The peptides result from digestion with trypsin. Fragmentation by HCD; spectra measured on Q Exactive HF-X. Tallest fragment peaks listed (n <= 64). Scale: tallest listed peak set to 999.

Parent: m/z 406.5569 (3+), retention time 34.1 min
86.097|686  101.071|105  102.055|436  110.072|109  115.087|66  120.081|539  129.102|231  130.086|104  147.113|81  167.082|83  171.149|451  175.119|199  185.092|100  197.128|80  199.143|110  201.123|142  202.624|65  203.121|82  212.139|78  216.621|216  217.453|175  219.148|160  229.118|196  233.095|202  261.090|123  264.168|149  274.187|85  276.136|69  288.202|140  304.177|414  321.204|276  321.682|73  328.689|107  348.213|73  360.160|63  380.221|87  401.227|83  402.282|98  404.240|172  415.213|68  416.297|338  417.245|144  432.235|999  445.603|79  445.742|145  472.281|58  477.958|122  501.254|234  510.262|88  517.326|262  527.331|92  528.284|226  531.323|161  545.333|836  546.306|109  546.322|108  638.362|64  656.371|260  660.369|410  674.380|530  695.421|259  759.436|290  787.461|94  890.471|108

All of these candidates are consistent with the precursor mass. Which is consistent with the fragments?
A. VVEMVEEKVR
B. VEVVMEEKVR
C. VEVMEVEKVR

A: VVEMVEEKVR. The matched b and y ions number 11 for A, 8 for B and 9 for C.

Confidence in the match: very high
Fragment ions:
Imm-E	102.055
a(2)	171.149
y(1)	175.119
b(2)	199.143
y(2)	274.187
y(5)-H2O++	321.682
y(6)++	380.221
y(3)	402.282
y(7)++	445.742
y(8)-H2O++	501.254
y(8)++	510.262
y(4)	531.323
y(5)	660.369
y(6)	759.436
y(7)	890.471
Likely also present: RFQLEELRK (3+), giving y(1) 147.113, b(2) 304.177, y(3) 416.297, b(3) 432.235, y(5) 674.380, y(6) 787.461